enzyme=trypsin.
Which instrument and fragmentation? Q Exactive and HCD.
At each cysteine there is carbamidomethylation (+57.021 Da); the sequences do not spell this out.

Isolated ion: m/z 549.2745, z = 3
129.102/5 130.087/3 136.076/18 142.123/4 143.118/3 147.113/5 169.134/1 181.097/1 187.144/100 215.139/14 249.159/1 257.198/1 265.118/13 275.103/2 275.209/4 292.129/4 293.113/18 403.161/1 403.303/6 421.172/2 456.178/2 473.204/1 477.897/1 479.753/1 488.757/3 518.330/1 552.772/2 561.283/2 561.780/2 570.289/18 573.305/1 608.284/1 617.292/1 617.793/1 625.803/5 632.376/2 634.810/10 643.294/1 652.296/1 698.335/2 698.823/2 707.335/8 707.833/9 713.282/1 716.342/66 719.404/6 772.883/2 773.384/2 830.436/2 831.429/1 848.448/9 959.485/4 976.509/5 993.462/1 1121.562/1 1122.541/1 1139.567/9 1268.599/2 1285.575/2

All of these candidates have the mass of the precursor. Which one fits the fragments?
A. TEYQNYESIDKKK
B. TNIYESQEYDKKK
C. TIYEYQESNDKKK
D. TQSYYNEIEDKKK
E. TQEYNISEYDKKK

Answer: C

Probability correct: 0.99
Ions assigned: y1 at 147.113; y2 at 275.209; y3 at 403.303; y4 at 518.330; y5 at 632.376; y6 at 719.404; y7 at 848.448; y8 at 976.509; y8 2+ at 488.757; y9 at 1139.567; y9 2+ at 570.289; y10 2+ at 634.810; y11 2+ at 716.342; y11 3+ at 477.897; y12 2+ at 772.883; b2 at 215.139; y1-H2O at 129.102; y1-NH3 at 130.087; y2-H2O at 257.198; y7-H2O at 830.436; y7-NH3 at 831.429; y8-NH3 at 959.485; y8-H2O 2+ at 479.753; y9-H2O at 1121.562; y9-NH3 at 1122.541; y9-H2O 2+ at 561.283; y9-NH3 2+ at 561.780; y10-H2O 2+ at 625.803; y11-H2O 2+ at 707.335; y11-NH3 2+ at 707.833; b5-H2O at 652.296; a2 at 187.144; YE-CO internal at 265.118; YE-H2O internal at 275.103; YQ internal at 292.129; YE internal at 293.113; EYQ-H2O internal at 403.161; EYQ internal at 421.172; YEY internal at 456.178; immonium Y at 136.076; y12 2+ 13C at 773.384